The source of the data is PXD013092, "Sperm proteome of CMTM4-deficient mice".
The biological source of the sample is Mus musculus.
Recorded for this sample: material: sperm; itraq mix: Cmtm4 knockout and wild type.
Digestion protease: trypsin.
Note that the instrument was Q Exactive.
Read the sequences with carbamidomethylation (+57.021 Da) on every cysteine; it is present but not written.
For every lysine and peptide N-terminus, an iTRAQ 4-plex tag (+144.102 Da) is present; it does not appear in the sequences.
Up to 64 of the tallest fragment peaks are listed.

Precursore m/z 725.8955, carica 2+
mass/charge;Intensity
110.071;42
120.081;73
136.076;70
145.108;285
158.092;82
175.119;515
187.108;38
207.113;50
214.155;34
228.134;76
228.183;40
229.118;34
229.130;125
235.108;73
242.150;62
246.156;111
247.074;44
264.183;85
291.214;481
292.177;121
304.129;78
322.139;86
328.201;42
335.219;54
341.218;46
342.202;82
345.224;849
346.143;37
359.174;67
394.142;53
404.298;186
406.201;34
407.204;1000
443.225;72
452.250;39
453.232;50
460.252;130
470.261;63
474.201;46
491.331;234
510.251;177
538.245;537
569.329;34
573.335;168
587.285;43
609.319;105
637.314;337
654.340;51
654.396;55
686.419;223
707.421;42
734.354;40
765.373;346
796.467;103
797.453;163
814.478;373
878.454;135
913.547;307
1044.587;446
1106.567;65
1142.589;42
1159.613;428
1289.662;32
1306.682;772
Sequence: FDMVQLIDVAR, 99%
Monoisotopic mass: 1449.7772 Da
Precursor error: -0.5 ppm
Explained intensity: 75%
Source protein: Serine/threonine-protein kinase A-Raf (Araf, P04627)
Protein positions: 399-409
Explained peaks:
  120.081 imm(F)
  145.108 intact tag
  158.092 y1-NH3
  175.119 y1
  214.155 int QL-CO
  228.134 int VQ
  229.118 int ID
  229.130 y2-NH3
  242.150 int QL
  246.156 y2
  247.074 int DM
  264.183 a1
  292.177 b1
  328.201 y3-NH3
  341.218 int VQL
  342.202 int LID
  345.224 y3
  346.143 int DMV
  359.174 int MVQ
  407.204 b2
  443.225 y4-NH3
  460.252 y4
  470.261 int QLID
  474.201 int DMVQ
  510.251 a3
  538.245 b3
  573.335 y5
  609.319 a4
  637.314 b4
  686.419 y6
  765.373 b5
  796.467 y7-H2O
  797.453 y7-NH3
  814.478 y7
  878.454 b6
  913.547 y8
  1044.587 y9
  1106.567 b8
  1142.589 y10-NH3
  1159.613 y10